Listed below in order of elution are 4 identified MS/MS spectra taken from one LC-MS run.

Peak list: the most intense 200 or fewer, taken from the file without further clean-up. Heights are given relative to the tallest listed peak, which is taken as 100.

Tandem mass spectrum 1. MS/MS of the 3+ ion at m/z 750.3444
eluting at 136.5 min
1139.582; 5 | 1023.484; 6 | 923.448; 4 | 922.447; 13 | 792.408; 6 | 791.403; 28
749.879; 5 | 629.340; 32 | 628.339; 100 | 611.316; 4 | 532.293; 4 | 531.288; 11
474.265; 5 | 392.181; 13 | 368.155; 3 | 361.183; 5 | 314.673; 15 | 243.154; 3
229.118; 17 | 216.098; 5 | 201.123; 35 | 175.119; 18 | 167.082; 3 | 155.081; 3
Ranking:
- DLYANTVM(+15.99)SGGTTMYPGIADR, probability 0.98
Formula: C95H149N25O34S2
Calculated mass: 2248.0140 Da
Fragment annotation: 155.081 is internal PG, 175.119 is y1, 201.123 is a2, 216.098 is internal NT, 229.118 is b2, 314.673 is y6^2, 361.183 is y3, 392.181 is b3, 474.265 is y4, 531.288 is y5, 532.293 is y5 M+1, 611.316 is y6-NH3, 628.339 is y6, 629.340 is y6 M+1, 791.403 is y7, 792.408 is y7 M+1, 922.447 is y8, 923.448 is y8 M+1, 1023.484 is y9

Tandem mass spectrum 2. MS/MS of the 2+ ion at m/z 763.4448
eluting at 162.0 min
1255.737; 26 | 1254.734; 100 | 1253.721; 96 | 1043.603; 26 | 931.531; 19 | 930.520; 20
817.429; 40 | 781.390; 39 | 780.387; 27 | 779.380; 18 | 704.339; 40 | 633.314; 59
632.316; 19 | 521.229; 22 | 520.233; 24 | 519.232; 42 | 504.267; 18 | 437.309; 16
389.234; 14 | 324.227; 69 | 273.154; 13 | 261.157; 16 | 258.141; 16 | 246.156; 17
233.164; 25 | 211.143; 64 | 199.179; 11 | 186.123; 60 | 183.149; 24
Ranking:
- SGKPLLILAEDIEK, probability 0.99
Formula: C69H120N16O22
Calculated mass: 1524.8763 Da
Fragment annotation: 258.141 is y2-H2O, 273.154 is b3, 324.227 is internal PLL, 389.234 is y3, 437.309 is internal PLLI, 504.267 is y4, 633.314 is y5, 704.339 is y6, 817.429 is y7, 930.520 is y8, 931.531 is y8 M+1, 1043.603 is y9, 1253.721 is y11, 1254.734 is y11 M+1, 1255.737 is y11 M+2

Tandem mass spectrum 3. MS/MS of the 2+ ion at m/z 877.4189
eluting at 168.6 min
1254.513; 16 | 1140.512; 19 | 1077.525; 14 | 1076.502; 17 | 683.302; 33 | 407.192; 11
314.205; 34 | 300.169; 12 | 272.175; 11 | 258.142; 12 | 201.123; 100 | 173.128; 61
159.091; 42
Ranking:
- TVIWNGPM(+15.99)GVFEMEK, probability 0.90
Formula: C79H120N18O23S2
Calculated mass: 1752.8215 Da
Fragment annotation: 159.091 is W immonium, 173.128 is a2, 201.123 is b2, 258.142 is y2-H2O, 272.175 is internal IW-CO, 300.169 is internal IW, 314.205 is b3, 407.192 is y3, 683.302 is y5, 1076.502 is y10-CH4SO, 1140.512 is y10

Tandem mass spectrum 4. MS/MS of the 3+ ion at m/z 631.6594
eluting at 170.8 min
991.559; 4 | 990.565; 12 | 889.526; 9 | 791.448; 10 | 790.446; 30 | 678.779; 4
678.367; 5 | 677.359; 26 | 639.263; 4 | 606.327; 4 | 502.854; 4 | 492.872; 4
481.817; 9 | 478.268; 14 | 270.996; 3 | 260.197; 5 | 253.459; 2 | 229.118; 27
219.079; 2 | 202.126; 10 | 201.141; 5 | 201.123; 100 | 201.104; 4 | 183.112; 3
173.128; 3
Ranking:
- DIAGDGTTTATVLAQSMIK, probability 0.90
Formula: C79H137N21O30S
Calculated mass: 1891.9561 Da
Fragment annotation: 201.123 is a2, 202.126 is a2 M+1, 219.079 is internal SM, 229.118 is b2, 260.197 is y2, 478.268 is y4, 606.327 is y5, 677.359 is y6, 678.367 is y6 M+1, 790.446 is y7, 791.448 is y7 M+1, 990.565 is y9

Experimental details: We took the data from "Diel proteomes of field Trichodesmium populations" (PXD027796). Recorded for this sample: organism: Trichodesmium; material: colonies of mixed morphology; setting: open ocean surface, subtropical Atlantic; extract: SDS protein extract, tryptic digest. Enzyme used for proteolysis: trypsin. Measurements were performed with Q Exactive HF as the instrument.